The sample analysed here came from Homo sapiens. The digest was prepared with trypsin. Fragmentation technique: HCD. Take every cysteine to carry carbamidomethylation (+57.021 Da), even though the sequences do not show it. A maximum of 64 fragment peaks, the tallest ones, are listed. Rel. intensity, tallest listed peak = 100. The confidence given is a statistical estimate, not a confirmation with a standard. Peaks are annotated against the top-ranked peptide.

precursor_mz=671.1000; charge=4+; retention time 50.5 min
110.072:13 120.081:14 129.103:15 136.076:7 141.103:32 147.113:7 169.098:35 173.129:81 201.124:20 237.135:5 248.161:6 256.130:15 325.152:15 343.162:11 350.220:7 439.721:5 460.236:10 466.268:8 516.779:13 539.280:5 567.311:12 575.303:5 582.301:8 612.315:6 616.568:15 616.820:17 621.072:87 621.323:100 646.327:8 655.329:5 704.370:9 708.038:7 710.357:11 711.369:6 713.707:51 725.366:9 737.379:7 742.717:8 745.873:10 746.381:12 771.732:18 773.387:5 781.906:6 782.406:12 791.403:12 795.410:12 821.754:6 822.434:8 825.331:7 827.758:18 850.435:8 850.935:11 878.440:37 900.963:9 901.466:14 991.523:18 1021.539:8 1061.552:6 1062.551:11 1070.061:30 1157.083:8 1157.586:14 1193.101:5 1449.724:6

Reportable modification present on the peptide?
No reportable modification.

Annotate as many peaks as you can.
110.07 imm(H)
120.08 imm(F)
129.10 y1-H2O
141.10 int. PA-CO
147.11 y1
169.10 int. PA
173.13 a2
201.12 b2
248.16 y2
256.13 int. PAS
343.16 int. PASS
439.72 y8(2+)
466.27 y4
567.31 y5
621.07 y24(4+)
621.32 y24(4+)+i
704.37 y6
713.71 y20(3+)
725.37 y13(2+)
737.38 b15-H2O(2+)
742.72 y21(3+)
746.38 b15(2+)
771.73 y22(3+)
773.39 y7-H2O
781.91 y14(2+)
791.40 y7
795.41 y23(3+)
827.76 y24(3+)
850.44 y15(2+)
850.94 y15(2+)+i
878.44 y8
900.96 y16(2+)
901.47 y16(2+)+i
991.52 y9
1021.54 y19(2+)
1061.55 y20-NH3(2+)
1062.55 y10
1070.06 y20(2+)
1157.08 y22(2+)
1157.59 y22(2+)+i
1449.72 y13

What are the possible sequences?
{"SIPASSPGAITHIMQQALSSHTAFTK": "99%"}